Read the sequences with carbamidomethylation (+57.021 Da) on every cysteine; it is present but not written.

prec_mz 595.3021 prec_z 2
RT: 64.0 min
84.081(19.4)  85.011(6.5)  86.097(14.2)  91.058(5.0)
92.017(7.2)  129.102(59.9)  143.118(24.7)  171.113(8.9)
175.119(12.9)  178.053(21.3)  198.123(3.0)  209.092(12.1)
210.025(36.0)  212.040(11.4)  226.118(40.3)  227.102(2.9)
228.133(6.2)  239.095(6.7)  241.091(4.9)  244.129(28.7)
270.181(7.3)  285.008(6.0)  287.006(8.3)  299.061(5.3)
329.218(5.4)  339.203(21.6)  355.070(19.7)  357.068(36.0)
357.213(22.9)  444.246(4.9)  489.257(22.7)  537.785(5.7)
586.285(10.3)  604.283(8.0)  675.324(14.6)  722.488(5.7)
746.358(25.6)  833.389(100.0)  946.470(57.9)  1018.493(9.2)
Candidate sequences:
  DKLSAADWQR (confident, 99%)
Chemical formula: C51H80N16O17; Theoretical neutral mass: 1188.5887 Da; Precursor mass error: +0.8 ppm; Source protein: Bifunctional protein PutA (putA, Q9I5F6); Location: 113-122; Protein's organism: Pseudomonas aeruginosa; Observed mass: 1188.590 Da; Order not fixed by the main ion series: W8-Q9
Matched peaks:
- 175.12: y1
- 489.26: y3
- 604.28: y4
- 675.32: y5
- 746.36: y6
- 833.39: y7
- 946.47: y8
- 537.79: y9²⁺
- 244.13: b2
- 357.21: b3
- 444.25: b4
- 226.12: b2-H2O
- 227.10: b2-NH3
- 339.20: b3-H2O
- 329.22: a3
- 84.08: imm. K-NH3
- 86.10: imm. L/I

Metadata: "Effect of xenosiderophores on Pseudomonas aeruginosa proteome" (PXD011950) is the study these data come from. Organism of origin: Pseudomonas aeruginosa PAO1. The sample: strain: PAO1; material: cell lysate; medium: iron-starvation medium. Cleavage enzyme: trypsin. Spectra were acquired on Q Exactive.